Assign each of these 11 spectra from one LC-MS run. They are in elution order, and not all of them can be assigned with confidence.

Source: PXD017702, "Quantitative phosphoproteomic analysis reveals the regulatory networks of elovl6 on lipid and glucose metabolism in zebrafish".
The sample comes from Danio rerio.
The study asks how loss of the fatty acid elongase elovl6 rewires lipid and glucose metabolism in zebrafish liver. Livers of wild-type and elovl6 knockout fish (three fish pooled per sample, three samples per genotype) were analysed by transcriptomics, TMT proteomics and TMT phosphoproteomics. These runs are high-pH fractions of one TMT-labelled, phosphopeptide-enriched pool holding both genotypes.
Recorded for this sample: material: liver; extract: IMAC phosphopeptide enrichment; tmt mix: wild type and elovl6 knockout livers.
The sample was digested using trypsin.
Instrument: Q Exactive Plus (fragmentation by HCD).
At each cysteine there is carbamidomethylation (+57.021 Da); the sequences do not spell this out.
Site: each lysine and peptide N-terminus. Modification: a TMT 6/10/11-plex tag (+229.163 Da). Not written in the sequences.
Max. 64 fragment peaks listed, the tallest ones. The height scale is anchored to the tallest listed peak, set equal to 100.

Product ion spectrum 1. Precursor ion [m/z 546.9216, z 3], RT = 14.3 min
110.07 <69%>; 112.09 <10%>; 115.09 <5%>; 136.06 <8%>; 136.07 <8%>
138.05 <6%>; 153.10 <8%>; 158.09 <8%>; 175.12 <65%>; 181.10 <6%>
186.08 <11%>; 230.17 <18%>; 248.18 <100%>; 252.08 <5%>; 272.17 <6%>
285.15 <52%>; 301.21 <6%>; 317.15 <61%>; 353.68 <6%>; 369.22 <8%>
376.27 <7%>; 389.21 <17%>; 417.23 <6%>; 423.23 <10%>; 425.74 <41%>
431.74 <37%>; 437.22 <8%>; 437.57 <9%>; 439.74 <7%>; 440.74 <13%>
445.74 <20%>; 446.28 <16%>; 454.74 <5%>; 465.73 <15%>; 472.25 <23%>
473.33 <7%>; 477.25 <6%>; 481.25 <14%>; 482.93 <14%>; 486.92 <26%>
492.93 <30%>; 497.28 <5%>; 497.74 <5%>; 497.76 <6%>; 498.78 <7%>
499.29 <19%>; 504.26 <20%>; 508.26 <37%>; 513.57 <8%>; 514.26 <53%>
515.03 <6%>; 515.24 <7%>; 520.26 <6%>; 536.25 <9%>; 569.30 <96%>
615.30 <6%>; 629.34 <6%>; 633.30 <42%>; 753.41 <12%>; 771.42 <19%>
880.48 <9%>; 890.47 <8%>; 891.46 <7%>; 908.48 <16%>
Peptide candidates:
- SSLS[Phospho]ANHPM[Oxidation]VDR (confidence 40%)
- SS[Phospho]LSANHPM[Oxidation]VDR (confidence 30%)
- S[Phospho]SLSANHPM[Oxidation]VDR (confidence 20%)
Same sequence; the site is what is uncertain.
Fragment matches (top candidate): 175.12: y1, 389.21: y3, 536.25: y4, 633.30: y5, 317.15: y5²⁺, 158.09: y1-NH3, 472.25: y4-CH4SO, 569.30: y5-CH4SO, 285.15: y5-CH4SO²⁺, 771.42: b6-H3PO4, 908.48: b7-H3PO4, 454.74: b7-H3PO4²⁺, 514.26: precursor-H3PO4³⁺, 110.07: H immonium, 112.09: R-NH3 immonium, 230.17: intact tag

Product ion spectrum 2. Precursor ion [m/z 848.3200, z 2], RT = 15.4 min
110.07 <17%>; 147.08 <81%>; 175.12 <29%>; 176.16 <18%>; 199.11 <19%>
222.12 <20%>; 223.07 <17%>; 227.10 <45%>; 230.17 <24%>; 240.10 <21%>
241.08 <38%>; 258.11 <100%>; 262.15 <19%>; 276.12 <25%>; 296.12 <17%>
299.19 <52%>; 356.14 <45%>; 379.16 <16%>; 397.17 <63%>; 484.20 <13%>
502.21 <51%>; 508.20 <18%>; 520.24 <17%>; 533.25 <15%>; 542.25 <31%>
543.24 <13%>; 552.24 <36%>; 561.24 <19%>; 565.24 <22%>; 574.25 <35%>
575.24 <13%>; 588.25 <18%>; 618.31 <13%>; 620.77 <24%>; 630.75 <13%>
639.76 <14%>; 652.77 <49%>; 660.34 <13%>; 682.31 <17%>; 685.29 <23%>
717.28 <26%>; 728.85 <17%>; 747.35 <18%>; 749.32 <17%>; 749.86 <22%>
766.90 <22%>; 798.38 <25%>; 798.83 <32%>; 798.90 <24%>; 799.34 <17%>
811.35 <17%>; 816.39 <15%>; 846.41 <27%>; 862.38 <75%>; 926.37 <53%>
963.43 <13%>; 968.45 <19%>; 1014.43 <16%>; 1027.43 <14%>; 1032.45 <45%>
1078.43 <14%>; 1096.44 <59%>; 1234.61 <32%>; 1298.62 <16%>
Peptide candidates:
- M[Oxidation]ASM[Oxidation]EDTS[Phospho]PEEQ (confidence 98%)
Mass error: -0.1 ppm; From protein: Exopolyphosphatase PRUNE1 (prune, E7F6P6); Location: 436-447
Fragment matches: 147.08: y1, 276.12: y2, 502.21: y4, 682.31: b4, 811.35: b5, 926.37: b6, 1027.43: b7, 258.11: y2-H2O, 484.20: y4-H2O, 618.31: b4-CH4SO, 747.35: b5-CH4SO, 862.38: b6-CH4SO, 963.43: b7-CH4SO, 1096.44: b8-H3PO4, 356.14: internal PEE, 230.17: intact tag

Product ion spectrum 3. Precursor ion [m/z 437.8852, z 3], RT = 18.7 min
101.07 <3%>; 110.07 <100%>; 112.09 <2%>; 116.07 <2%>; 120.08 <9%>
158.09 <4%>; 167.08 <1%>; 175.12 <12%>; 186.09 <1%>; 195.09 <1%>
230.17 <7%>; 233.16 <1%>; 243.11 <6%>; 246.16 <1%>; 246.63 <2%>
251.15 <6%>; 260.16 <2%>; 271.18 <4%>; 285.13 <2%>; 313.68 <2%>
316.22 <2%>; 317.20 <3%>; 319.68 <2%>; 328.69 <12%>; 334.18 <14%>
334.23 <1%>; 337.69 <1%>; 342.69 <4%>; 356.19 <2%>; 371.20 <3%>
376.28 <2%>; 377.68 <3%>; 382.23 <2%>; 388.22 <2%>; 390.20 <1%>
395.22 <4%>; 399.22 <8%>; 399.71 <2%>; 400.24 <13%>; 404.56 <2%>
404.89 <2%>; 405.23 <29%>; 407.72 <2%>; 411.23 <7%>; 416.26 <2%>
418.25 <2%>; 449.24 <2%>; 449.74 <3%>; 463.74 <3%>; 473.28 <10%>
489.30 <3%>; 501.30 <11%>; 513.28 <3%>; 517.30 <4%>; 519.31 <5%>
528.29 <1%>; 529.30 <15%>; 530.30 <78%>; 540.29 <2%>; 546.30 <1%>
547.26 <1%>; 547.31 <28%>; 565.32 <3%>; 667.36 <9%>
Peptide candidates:
- ST[Phospho]FHGGQLR (confidence 95%)
Mass error: +0.2 ppm
Fragment matches: 175.12: y1, 416.26: y3, 473.28: y4, 530.30: y5, 667.36: y6, 334.18: y6²⁺, 407.72: y7²⁺, 317.20: b1, 158.09: y1-NH3, 271.18: y2-NH3, 513.28: y5-NH3, 449.24: y8-H3PO4²⁺, 400.24: b2-H3PO4, 547.31: b3-H3PO4, 342.69: b4-H3PO4²⁺, 371.20: b5-H3PO4²⁺, 399.71: b6-H3PO4²⁺, 463.74: b7-H3PO4²⁺, 405.23: precursor-H3PO4³⁺, 195.09: internal HG, 243.11: internal GGQ, 285.13: internal FH, 356.19: internal GGQL, 101.07: Q immonium, 110.07: H immonium, 112.09: R-NH3 immonium, 120.08: F immonium, 230.17: intact tag

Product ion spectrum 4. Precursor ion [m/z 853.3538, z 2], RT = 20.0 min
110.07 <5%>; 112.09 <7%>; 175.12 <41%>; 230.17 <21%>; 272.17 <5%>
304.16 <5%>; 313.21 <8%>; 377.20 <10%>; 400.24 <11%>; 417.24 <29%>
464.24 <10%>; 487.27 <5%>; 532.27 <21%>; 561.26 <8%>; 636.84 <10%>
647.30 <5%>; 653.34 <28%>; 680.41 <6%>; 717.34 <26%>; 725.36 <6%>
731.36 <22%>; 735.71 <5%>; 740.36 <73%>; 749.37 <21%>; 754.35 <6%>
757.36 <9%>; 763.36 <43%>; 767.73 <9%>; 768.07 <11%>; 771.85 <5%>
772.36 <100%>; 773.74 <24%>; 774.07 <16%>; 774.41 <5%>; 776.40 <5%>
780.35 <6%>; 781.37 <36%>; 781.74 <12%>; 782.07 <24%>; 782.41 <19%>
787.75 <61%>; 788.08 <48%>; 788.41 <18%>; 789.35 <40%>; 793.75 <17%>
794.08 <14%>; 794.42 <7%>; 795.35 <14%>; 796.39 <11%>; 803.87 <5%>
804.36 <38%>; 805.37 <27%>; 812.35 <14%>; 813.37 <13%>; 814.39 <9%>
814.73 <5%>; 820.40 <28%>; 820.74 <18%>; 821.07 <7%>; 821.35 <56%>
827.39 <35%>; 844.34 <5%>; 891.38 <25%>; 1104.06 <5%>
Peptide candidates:
- M[Oxidation]SPSS[Phospho]PM[Oxidation]DDIER (confidence 75%)
- M[Oxidation]SPS[Phospho]SPM[Oxidation]DDIER (confidence 20%)
Same sequence; the site is what is uncertain.
From protein: ELL-associated factor 2 (eaf2, Q6IQU8); Location: 155-166
Fragment matches (top candidate): 175.12: y1, 304.16: y2, 417.24: y3, 532.27: y4, 647.30: y5, 891.38: y7, 377.20: b1, 464.24: b2, 827.39: y7-CH4SO, 400.24: b2-CH4SO, 717.34: b5-H3PO4, 814.39: b6-H3PO4, 804.36: precursor-H3PO4²⁺, 821.35: precursor-CH4SO²⁺, 844.34: precursor-H2O²⁺, 112.09: R-NH3 immonium, 230.17: intact tag

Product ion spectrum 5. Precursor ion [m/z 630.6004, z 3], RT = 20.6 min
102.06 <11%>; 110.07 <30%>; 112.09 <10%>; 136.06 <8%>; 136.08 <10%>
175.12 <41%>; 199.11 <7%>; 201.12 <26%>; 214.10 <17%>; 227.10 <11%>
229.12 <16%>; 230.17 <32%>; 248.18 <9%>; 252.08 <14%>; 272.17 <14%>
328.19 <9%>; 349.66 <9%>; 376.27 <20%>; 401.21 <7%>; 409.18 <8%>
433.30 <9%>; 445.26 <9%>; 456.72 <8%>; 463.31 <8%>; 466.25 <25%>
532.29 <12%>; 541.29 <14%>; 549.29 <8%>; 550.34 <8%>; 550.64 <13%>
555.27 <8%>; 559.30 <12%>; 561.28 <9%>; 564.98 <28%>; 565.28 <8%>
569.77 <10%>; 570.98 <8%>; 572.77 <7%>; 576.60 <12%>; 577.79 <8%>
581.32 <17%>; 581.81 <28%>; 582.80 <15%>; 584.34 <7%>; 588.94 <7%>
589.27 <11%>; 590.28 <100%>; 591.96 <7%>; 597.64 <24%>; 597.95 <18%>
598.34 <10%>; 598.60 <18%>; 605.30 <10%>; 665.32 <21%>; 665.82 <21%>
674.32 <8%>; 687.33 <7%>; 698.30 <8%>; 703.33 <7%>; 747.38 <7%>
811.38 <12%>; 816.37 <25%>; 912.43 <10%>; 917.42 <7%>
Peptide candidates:
- MGGDPETLS[Phospho]M[Oxidation]HSM[Oxidation]R (confidence 85%)
- other (confidence 15%)
Mass error: +3.8 ppm; From protein: Plakophilin-3a isoform X1 (pkp3a, A0AC58IUL9); Location: 189-202
Fragment matches: 175.12: y1, 409.18: y3, 590.28: b4, 687.33: b5, 816.37: b6, 917.42: b7, 102.06: E immonium, 110.07: H immonium, 112.09: R-NH3 immonium, 230.17: intact tag

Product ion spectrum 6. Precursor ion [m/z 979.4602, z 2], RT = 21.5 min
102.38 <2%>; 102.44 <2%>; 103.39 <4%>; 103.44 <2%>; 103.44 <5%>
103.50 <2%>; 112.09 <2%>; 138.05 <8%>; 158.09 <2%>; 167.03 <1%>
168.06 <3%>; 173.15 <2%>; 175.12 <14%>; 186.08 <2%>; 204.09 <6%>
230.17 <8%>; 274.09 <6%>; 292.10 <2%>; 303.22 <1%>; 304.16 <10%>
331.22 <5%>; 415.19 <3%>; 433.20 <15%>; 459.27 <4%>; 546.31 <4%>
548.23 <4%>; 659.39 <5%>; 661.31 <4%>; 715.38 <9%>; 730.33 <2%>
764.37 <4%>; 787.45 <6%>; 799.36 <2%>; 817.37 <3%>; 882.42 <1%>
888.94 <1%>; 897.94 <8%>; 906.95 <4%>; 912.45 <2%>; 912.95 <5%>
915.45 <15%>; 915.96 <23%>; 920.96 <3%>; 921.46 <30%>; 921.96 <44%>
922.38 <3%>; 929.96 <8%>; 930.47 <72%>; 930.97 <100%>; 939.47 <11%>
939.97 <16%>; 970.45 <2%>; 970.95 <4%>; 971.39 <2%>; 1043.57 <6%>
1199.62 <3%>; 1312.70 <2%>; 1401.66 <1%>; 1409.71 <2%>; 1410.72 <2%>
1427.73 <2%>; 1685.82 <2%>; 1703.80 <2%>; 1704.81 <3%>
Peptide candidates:
- TQSLQQQSS[Phospho]IDEER (confidence 85%)
- TQSLQQQS[Phospho]SIDEER (confidence 10%)
Same sequence; the site is what is uncertain.
Mass error: +3.4 ppm; From protein: Rho GTPase-activating protein 45 isoform X1 (arhgap45b, A0A8M2BHU6); Location: 1015-1028
Fragment matches (top candidate): 175.12: y1, 304.16: y2, 433.20: y3, 548.23: y4, 661.31: y5, 331.22: b1, 459.27: b2, 546.31: b3, 659.39: b4, 787.45: b5, 1043.57: b7, 158.09: y1-NH3, 415.19: y3-H2O, 730.33: y6-H3PO4, 817.37: y7-H3PO4, 1401.66: y12-H3PO4, 1199.62: b9-H3PO4, 1312.70: b10-H3PO4, 1427.73: b11-H3PO4, 1685.82: b13-H3PO4, 303.22: a1, 930.47: precursor-H3PO4²⁺, 970.45: precursor-H2O²⁺, 112.09: R-NH3 immonium, 230.17: intact tag, 930.97: precursor-H3PO4²⁺ 13C, 970.95: precursor-H2O²⁺ 13C

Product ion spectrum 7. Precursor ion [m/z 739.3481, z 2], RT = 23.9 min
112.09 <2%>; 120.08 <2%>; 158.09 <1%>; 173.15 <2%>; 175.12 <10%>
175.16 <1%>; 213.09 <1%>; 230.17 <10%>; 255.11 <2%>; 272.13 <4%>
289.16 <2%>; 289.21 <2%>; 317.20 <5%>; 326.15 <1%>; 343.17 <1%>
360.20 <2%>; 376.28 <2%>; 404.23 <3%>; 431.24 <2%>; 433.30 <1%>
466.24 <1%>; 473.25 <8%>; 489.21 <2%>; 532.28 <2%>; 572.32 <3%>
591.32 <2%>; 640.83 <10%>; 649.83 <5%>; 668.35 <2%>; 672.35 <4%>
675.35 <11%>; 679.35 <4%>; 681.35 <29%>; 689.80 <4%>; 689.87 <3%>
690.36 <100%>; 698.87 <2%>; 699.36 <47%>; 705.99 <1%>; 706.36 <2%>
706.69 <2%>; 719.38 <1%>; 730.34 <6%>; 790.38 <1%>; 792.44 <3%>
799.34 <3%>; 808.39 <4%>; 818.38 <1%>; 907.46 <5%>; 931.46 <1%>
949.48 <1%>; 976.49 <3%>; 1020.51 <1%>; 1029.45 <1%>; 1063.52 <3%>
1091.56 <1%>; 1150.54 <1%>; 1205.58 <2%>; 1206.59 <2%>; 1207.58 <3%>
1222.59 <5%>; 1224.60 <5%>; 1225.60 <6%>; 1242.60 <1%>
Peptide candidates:
- SSS[Phospho]VEFTAANR (confidence 98%)
Mass error: +0.2 ppm
Fragment matches: 175.12: y1, 289.16: y2, 360.20: y3, 431.24: y4, 532.28: y5, 679.35: y6, 808.39: y7, 907.46: y8, 317.20: b1, 404.23: b2, 799.34: b5, 158.09: y1-NH3, 272.13: y2-NH3, 343.17: y3-NH3, 790.38: y7-H2O, 976.49: y9-H3PO4, 1063.52: y10-H3PO4, 473.25: b3-H3PO4, 572.32: b4-H3PO4, 949.48: b7-H3PO4, 1029.45: b7-H2O, 1020.51: b8-H3PO4, 1091.56: b9-H3PO4, 289.21: a1, 690.36: precursor-H3PO4²⁺, 730.34: precursor-H2O²⁺, 112.09: R-NH3 immonium, 120.08: F immonium, 230.17: intact tag

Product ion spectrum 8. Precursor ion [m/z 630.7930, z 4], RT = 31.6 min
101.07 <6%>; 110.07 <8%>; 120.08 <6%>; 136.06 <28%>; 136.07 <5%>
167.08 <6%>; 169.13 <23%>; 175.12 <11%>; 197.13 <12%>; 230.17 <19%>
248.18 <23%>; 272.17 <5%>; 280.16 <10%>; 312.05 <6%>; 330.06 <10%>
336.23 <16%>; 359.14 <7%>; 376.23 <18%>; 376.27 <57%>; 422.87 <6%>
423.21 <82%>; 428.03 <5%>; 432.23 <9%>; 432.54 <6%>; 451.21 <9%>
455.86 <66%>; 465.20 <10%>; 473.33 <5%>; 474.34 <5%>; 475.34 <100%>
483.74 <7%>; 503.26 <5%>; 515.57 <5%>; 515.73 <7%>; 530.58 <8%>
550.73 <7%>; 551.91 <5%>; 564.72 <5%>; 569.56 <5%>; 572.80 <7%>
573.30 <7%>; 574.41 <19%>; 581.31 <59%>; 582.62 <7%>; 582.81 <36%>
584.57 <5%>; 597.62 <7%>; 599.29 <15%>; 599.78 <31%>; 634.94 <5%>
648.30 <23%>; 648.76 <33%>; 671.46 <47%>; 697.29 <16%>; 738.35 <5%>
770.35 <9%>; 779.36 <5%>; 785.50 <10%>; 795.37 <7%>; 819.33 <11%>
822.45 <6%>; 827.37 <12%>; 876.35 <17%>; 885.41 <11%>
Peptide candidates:
- SDS[Phospho]REDEVS[Phospho]PPM[Oxidation]NPVVK (confidence 85%)
- S[Phospho]DSREDEVS[Phospho]PPM[Oxidation]NPVVK (confidence 10%)
Same sequence; the site is what is uncertain.
Mass error: +0.3 ppm
Fragment matches (top candidate): 376.27: y1, 475.34: y2, 574.41: y3, 671.46: y4, 336.23: y4²⁺, 785.50: y5, 432.23: b2, 564.72: b7²⁺, 451.21: b6-H3PO4²⁺, 515.73: b7-H3PO4²⁺, 648.76: b9-H3PO4²⁺, 697.29: b10-H3PO4²⁺, 819.33: b12-H3PO4²⁺, 876.35: b13-H3PO4²⁺, 359.14: internal PM[Oxidation]N, 230.17: intact tag

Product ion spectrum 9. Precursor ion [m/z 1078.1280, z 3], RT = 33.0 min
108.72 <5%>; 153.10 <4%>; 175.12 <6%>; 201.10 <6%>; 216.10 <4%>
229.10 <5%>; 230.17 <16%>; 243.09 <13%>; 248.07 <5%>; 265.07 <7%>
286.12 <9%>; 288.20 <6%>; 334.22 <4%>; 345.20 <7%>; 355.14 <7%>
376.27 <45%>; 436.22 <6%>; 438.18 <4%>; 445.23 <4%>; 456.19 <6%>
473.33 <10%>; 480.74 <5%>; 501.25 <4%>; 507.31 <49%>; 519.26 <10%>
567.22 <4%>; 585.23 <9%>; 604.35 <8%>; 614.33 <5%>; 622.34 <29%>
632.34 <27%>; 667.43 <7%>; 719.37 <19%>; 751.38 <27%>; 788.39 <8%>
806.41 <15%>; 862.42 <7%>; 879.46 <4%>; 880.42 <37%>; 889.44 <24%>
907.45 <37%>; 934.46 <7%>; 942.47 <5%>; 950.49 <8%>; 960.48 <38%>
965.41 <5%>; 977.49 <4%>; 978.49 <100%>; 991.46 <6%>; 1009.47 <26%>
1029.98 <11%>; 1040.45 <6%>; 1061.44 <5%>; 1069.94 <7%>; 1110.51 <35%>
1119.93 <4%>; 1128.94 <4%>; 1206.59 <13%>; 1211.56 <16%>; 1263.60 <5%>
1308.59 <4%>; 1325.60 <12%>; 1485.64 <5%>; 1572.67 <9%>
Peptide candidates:
- DSSISSTAPMGS[Phospho]TESCNTTEEEDMK (confidence 60%)
- DSSISSTAPMGST[Phospho]ESCNTTEEEDMK (confidence 25%)
- DSSISSTAPMGSTES[Phospho]CNTTEEEDMK (confidence 15%)
Same sequence; the site is what is uncertain.
From protein: calcium/calmodulin-dependent protein kinase (camk2g2, A0A8M9QFW0); Location: 367-391
Fragment matches (top candidate): 376.27: y1, 507.31: y2, 622.34: y3, 751.38: y4, 880.42: y5, 1009.47: y6, 1110.51: y7, 1211.56: y8, 1325.60: y9, 1485.64: y10, 1572.67: y11, 345.20: b1, 519.26: b3, 632.34: b4, 719.37: b5, 806.41: b6, 907.45: b7, 978.49: b8, 1206.59: b10, 1263.60: b11, 862.42: y5-H2O, 991.46: y6-H2O, 1308.59: y9-NH3, 501.25: b3-H2O, 614.33: b4-H2O, 788.39: b6-H2O, 889.44: b7-H2O, 960.48: b8-H2O, 604.35: a4, 879.46: a7, 950.49: a8, 201.10: internal PM-CO, 216.10: internal NT, 229.10: internal PM, 248.07: internal SC, 286.12: internal PMG, 230.17: intact tag

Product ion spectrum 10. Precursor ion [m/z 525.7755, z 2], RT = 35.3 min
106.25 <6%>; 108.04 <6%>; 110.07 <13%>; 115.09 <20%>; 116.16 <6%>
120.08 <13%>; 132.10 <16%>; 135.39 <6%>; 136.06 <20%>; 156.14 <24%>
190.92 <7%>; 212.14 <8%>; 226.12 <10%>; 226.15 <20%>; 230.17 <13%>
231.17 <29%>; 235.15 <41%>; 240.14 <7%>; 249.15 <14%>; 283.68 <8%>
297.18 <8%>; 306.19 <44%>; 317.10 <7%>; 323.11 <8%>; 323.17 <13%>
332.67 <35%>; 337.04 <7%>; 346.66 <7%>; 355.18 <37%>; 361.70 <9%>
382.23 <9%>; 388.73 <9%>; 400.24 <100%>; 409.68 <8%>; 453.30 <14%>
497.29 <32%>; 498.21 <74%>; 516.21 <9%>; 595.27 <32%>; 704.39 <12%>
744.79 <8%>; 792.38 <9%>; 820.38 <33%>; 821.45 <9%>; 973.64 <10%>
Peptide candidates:
- ST[Phospho]PPQVL (confidence 65%)
- S[Phospho]TPPQVL (confidence 30%)
Same sequence; the site is what is uncertain.
From protein: WW domain-containing oxidoreductase (wwox, Q803A8); Location: 406-412
Fragment matches (top candidate): 132.10: y1, 231.17: y2, 498.21: b2, 595.27: b3, 820.38: b5, 400.24: b2-H3PO4, 497.29: b3-H3PO4, 792.38: a5, 323.17: internal PPQ, 230.17: intact tag

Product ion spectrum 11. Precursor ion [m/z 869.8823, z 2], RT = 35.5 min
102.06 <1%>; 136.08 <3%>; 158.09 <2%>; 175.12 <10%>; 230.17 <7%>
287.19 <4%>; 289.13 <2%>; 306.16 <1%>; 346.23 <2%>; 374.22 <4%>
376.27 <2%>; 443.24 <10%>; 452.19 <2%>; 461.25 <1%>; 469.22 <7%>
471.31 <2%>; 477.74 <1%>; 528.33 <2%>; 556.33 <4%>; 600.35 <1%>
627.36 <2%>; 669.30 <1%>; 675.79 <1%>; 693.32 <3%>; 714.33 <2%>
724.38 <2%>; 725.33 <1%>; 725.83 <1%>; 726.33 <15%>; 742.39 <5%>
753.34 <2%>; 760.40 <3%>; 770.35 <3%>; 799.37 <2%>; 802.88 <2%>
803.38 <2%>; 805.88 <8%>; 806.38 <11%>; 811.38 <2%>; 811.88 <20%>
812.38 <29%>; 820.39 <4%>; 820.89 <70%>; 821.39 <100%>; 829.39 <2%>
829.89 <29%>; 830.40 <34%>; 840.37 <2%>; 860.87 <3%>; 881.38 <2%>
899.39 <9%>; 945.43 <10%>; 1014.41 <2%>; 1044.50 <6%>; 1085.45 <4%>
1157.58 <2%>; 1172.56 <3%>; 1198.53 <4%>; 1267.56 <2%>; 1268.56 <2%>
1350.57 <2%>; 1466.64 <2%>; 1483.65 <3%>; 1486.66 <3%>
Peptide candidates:
- GSS[Phospho]IADETAEYMR (confidence 98%)
Mass error: +1.0 ppm
Fragment matches: 175.12: y1, 306.16: y2, 469.22: y3, 669.30: y5, 770.35: y6, 899.39: y7, 1014.41: y8, 1085.45: y9, 1198.53: y10, 287.19: b1, 374.22: b2, 725.33: b5, 840.37: b6, 158.09: y1-NH3, 289.13: y2-NH3, 452.19: y3-NH3, 881.38: y7-H2O, 1267.56: y11-H3PO4, 443.24: b3-H3PO4, 556.33: b4-H3PO4, 627.36: b5-H3PO4, 742.39: b6-H3PO4, 1172.56: b10-H3PO4, 346.23: a2, 820.89: precursor-H3PO4²⁺, 860.87: precursor-H2O²⁺, 102.06: E immonium, 136.08: Y immonium, 230.17: intact tag, 821.39: precursor-H3PO4²⁺ 13C, 1268.56: y11-H3PO4 13C